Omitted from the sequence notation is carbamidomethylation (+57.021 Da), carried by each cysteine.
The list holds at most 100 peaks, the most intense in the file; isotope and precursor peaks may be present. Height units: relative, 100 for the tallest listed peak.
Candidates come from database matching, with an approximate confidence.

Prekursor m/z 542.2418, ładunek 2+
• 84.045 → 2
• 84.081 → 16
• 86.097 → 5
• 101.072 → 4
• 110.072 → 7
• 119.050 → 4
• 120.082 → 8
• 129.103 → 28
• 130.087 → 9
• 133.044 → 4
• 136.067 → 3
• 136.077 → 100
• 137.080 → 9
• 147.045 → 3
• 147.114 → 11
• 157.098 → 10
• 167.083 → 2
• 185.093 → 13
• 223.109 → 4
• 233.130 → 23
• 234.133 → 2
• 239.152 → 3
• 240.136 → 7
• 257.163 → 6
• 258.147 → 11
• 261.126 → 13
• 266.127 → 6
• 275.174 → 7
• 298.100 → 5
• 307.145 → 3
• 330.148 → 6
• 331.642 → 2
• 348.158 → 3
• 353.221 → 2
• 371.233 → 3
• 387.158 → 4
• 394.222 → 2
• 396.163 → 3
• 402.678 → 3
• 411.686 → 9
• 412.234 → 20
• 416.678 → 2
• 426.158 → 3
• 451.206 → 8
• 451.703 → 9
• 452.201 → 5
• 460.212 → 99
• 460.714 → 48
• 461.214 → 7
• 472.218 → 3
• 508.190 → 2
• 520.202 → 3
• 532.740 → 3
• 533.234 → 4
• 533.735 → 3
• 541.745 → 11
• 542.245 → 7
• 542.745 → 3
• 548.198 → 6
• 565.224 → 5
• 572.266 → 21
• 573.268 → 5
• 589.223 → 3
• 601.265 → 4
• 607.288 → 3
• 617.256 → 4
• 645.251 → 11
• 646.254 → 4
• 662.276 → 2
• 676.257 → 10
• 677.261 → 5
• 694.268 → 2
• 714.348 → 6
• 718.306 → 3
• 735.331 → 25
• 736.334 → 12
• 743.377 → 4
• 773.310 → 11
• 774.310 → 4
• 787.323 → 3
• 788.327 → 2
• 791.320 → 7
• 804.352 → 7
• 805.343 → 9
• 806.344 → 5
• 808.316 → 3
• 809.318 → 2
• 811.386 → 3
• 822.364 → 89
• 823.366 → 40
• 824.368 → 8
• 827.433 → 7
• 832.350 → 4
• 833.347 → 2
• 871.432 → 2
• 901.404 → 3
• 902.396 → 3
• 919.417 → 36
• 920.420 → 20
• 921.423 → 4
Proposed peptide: unknown

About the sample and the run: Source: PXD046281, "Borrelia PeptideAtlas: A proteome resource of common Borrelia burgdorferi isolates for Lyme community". The sample originates from Borreliella burgdorferi. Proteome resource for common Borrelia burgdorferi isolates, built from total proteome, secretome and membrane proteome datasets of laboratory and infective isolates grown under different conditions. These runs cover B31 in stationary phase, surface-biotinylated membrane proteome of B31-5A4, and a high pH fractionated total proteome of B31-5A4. Experimental condition: run type: fraction series; strain: B31-5A4; extract: total proteome, high pH reversed-phase fractionation; fraction: fraction 1.